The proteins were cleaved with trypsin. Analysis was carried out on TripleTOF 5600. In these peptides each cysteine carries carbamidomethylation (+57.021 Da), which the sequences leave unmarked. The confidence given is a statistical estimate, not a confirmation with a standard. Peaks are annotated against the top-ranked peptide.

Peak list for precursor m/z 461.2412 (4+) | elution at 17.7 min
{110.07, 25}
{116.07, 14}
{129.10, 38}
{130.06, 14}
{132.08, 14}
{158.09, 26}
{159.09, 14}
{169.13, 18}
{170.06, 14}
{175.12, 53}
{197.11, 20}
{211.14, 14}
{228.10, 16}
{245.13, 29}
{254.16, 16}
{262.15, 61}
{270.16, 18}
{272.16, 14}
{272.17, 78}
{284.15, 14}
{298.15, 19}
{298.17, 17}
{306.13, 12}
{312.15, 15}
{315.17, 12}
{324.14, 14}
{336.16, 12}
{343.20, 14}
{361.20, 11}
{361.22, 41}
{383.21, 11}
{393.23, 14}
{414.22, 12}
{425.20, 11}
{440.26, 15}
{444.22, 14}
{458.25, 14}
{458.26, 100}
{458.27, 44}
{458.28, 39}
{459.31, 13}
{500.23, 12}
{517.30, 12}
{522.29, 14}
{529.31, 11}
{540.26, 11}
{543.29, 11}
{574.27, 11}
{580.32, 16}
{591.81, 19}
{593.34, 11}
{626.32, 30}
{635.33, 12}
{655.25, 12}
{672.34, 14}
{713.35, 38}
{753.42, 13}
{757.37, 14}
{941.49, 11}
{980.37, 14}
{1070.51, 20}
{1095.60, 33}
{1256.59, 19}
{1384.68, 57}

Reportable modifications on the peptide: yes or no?
The answer is no.

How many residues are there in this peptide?
The peptide has 16 residues.

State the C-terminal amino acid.
R, that is, arginine.

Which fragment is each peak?
262.15 y(2) +SR
361.22 y(3) +V
458.27 y(4) +P
444.22 b(3) +KWE
672.34 b(5) +LD
1095.60 b(9)
591.81 b(10)^2 +S
635.33 b(11)^2 +S
1384.68 b(12) +D
158.09 y(1)-17
245.13 y(2)-17
343.20 y(3)-18
440.26 y(4)-18
298.15 b(2)-17
626.32 b(11)-18^2
500.23 int. PLSSD

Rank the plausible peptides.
{"KWELDGRPLSSDPVSR": "99%"}

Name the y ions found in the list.
y2, y3 and y4.

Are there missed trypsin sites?
Missed cleavage count: 1; located after K1.

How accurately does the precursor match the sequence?
Error in ppm: -4.0 (calculated m/z 461.2431).